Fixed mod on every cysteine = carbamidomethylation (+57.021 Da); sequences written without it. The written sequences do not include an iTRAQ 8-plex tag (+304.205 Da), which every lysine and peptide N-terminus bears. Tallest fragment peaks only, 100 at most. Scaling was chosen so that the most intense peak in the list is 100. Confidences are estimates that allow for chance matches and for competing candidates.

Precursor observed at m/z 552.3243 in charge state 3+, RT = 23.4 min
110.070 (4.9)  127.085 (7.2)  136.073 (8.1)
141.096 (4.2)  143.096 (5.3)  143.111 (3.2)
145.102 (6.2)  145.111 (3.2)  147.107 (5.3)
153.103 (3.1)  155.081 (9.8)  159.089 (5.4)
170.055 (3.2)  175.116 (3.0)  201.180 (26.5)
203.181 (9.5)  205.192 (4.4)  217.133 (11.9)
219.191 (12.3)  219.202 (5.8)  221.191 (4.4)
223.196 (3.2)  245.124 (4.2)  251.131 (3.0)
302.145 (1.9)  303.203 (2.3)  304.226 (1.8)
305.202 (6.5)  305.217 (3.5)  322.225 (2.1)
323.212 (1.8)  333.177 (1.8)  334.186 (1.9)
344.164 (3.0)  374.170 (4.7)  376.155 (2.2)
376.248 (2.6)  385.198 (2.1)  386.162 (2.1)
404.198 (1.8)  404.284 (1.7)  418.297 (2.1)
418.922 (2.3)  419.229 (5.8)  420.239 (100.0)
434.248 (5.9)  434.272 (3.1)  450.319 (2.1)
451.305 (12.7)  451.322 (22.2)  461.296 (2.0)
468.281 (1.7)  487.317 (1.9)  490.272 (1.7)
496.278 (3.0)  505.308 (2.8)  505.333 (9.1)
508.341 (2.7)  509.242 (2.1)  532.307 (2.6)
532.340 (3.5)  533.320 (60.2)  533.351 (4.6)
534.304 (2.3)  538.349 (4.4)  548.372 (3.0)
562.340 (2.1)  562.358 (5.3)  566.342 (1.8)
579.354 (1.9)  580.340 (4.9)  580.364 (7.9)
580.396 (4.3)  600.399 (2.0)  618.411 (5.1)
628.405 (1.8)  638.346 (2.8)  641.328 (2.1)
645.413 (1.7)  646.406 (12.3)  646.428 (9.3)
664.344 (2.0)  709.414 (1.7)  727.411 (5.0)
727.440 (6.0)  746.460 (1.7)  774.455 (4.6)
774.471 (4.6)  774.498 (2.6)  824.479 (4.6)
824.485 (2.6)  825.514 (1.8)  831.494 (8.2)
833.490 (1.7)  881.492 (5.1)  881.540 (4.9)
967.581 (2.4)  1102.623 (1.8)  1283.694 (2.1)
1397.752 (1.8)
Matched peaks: y1+ 451.322, y2+ 580.364, y3+ 727.440, y4+ 824.479, y5+ 881.492, b1+ 420.239, b2+ 533.320, b3+ 646.406, b4+ 774.471, b5+ 831.494, y2-H2O+ 562.358, y3-H2O+ 709.414, y6-H2O++ 496.278, b3-H2O+ 628.405, a2+ 505.333, a3+ 618.411, int. GP 155.081, int. PFE 374.170
Suggested sequence: DIIQGPFEK (very high, 99%)
Calculated monoisotopic mass: 1653.9551 Da
Precursor mass error: -2.5 ppm
Intensity explained: 46%
Bonds covered: 8 of 8
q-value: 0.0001
Observed mass: 1653.951 Da
Residues the ladder does not order: none

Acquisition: organism=Arachis hypogaea. Proteomic identification and quantitation of peanut shells under different treatment conditions. Samples were iTRAQ-labelled, pooled into two multiplexed sets, and each set was separated into high-pH reversed-phase fractions analysed by LC-MS/MS. Protease used: trypsin. The peptides were measured on TripleTOF 5600.